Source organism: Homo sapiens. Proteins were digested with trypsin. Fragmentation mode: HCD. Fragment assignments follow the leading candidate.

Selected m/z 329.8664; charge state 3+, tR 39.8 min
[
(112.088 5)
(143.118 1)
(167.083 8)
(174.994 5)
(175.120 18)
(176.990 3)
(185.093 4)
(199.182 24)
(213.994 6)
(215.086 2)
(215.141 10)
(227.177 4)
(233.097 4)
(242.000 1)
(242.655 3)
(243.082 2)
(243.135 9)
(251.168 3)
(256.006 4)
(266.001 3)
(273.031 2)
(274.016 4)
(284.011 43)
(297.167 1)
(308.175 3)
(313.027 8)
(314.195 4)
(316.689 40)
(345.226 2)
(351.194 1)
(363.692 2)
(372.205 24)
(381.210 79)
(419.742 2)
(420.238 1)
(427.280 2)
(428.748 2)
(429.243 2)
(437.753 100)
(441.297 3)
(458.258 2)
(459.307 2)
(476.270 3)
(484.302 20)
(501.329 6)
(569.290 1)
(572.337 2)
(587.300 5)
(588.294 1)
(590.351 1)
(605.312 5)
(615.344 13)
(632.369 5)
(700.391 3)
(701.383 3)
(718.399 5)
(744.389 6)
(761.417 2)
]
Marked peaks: y(7)(2+) at 437.753, y(6)(2+) at 381.210, y(5)(2+) at 316.689, y(6)-H2O(2+) at 372.205, a(2) at 199.182, y(4)-NH3 at 484.302, y(1) at 175.120, y(5)-NH3 at 615.344, internal-LE-CO at 215.141, internal-LE at 243.135, y(4) at 501.329, y(6)-NH3 at 744.389, y(5) at 632.369, Imm-R-NH3 at 112.088, y(2)-NH3 at 314.195, b(2) at 227.177, y(5)-NH3(2+) at 308.175, y(4)(2+) at 251.168, y(4)-NH3(2+) at 242.655, internal-MGLR at 458.258, y(3)-NH3 at 427.280, y(6) at 761.417, y(7)-H2O(2+) at 428.748, y(7)-NH3(2+) at 429.243
Match: LLEMGLRR
ID confidence: almost certain
Other possibilities: none found
Mods: none | Chemical formula: C42H78N14O11S | Precursor error: +7.9 ppm | Explained intensity: 73% | Protein match: Nicotinate phosphoribosyltransferase (NAPRT, Q6XQN6) | Residues: 165-172 | Species: Homo sapiens | Neutral mass: 986.577 Da | Order not fixed by the main ion series: G5-R7